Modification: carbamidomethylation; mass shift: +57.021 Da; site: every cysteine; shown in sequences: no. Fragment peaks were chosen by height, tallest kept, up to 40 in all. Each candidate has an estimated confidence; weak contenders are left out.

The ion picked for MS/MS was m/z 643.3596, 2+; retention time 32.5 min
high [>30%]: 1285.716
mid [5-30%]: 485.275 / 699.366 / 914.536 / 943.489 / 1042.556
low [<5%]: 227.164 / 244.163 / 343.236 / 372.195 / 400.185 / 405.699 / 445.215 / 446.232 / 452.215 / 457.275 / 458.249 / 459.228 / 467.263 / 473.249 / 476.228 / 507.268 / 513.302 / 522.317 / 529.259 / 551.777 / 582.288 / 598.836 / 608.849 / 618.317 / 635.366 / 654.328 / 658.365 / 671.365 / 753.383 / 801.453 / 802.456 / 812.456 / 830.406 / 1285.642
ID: AGDKIDVIMVPK - firm
PTMs: none
Formula: C57H100N14O17S
Monoisotopic mass: 1284.7112 Da
Precursor error: -5.1 ppm
Explained intensity: 77%
Backbone bonds with an ion: 6 of 11
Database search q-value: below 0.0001
Annotation: 244.163: y2, 343.236: y3, 372.195: b4, 457.275: a5, 459.228: internal DVIM, 467.263: b5-18, 485.275: b5, 513.302: y9-17^2, 582.288: b6-18, 598.836: y11-18^2, 699.366: b7, 801.453: y7, 812.456: b8, 914.536: y8, 943.489: b9, 1042.556: b10, 1285.716: precursor

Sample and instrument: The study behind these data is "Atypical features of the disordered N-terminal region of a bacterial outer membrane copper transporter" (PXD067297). The biological source of the sample is Caulobacter vibrioides NA1000. Sample conditions: strain: NA1000; medium: PYE. The protein sample was treated with trypsin for digestion. Mass spectrometer used: timsTOF Pro.